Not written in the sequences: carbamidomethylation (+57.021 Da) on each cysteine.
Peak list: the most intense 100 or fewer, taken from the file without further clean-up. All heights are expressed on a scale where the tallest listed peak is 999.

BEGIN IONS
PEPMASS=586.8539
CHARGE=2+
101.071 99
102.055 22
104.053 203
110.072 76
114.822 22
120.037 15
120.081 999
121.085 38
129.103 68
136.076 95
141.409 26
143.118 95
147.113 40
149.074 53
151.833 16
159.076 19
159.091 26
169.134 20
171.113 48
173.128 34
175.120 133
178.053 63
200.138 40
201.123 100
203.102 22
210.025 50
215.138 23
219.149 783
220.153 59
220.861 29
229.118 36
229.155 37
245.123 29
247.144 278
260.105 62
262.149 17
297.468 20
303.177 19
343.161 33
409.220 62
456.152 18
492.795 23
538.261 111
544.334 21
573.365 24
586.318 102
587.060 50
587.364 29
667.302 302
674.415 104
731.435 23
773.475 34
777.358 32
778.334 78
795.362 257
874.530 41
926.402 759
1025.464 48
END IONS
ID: AVQTVTSVVLR
Assignment confidence: 90%
Other contenders: none in contention
Modified residues: none
Precursor mass error: +0.7 ppm
Matched intensity: 10%
Cleavages seen: 6 of 10
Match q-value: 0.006
Assignments: 101.071 imm Q, 143.118 a_2, 171.113 b_2, 175.120 y_1, 492.795 y_9-H2O(2+), 573.365 y_5, 674.415 y_6, 773.475 y_7, 874.530 y_8

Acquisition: Proteins were proteolysed with trypsin. Measurements were performed with Orbitrap Fusion as the instrument. Where isotope peaks gave a fragment's charge, it was converted to its singly charged m/z.